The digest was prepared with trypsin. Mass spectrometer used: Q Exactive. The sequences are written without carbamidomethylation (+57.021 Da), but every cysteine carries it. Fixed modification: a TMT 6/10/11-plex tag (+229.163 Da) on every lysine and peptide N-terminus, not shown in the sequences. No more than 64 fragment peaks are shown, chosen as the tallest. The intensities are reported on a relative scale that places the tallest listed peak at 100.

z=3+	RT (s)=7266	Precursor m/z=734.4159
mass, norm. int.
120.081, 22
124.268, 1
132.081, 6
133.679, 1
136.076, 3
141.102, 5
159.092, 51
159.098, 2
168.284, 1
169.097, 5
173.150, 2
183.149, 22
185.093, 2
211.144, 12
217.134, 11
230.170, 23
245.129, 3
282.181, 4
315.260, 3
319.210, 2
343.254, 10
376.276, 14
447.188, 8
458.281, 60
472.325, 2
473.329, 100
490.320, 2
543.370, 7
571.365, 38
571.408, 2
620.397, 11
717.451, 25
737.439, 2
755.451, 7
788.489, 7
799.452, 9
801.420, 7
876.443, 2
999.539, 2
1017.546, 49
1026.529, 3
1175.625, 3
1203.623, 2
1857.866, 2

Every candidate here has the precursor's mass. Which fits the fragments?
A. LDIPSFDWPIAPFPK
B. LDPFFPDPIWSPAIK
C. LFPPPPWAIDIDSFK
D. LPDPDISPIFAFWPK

LDIPSFDWPIAPFPK, option A.

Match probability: 99%
Marked peaks: 120.081 = Imm-F, 141.102 = internal AP-CO, 159.092 = Imm-W, 169.097 = internal AP, 183.149 = internal IP-CO, 185.093 = internal PS, 211.144 = internal IP, 217.134 = internal PF-CO, 230.170 = cleaved tag, 245.129 = internal PF, 282.181 = internal PIA, 315.260 = a1, 343.254 = b1, 376.276 = y1, 447.188 = internal PSFD, 458.281 = b2, 473.329 = y2, 543.370 = a3, 571.365 = b3, 620.397 = y3, 717.451 = y4, 737.439 = b5-H2O, 755.451 = b5, 788.489 = y5, 999.539 = b7-H2O, 1017.546 = b7, 1175.625 = a8, 1203.623 = b8